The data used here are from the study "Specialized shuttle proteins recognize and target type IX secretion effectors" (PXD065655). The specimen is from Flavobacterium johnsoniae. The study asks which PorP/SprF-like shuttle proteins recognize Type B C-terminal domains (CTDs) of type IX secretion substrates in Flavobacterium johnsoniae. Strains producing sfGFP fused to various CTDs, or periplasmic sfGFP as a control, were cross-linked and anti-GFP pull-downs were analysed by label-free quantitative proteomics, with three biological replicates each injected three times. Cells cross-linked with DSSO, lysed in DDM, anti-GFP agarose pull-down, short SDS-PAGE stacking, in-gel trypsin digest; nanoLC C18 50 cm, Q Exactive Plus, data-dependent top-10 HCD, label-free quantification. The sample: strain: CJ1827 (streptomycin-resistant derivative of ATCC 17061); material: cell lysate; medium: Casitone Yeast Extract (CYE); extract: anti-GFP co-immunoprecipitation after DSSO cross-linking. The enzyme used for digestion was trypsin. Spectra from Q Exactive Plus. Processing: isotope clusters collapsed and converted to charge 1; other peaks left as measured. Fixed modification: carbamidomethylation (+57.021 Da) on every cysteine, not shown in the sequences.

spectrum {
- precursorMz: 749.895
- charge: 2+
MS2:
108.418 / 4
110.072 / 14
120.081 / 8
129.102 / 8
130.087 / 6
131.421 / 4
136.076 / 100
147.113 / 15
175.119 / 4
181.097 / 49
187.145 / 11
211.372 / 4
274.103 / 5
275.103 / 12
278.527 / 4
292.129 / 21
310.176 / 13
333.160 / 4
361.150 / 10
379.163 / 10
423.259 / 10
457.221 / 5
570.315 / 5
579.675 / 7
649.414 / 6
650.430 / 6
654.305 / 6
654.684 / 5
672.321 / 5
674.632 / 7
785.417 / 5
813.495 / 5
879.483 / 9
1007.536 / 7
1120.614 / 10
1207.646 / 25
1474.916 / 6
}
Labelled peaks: 147.11 y1 | 310.18 y2 | 423.26 y3 | 879.48 y7 | 1007.54 y8 | 1120.61 y9 | 1207.65 y10 | 292.13 b2 | 379.16 b3 | 129.10 y1-H2O | 130.09 y1-NH3 | 275.10 b2-NH3 | 361.15 b3-H2O | 136.08 Imm-Y
Sequence: YQSLQDDLILYK
Confidence: high, 99%
Molecular formula: C69H107N15O22
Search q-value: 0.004
Neutral mass: 1497.775 Da
Specificity: one end was not made by the enzyme
Stretches of unproven order: Y1-Q2, D6-I9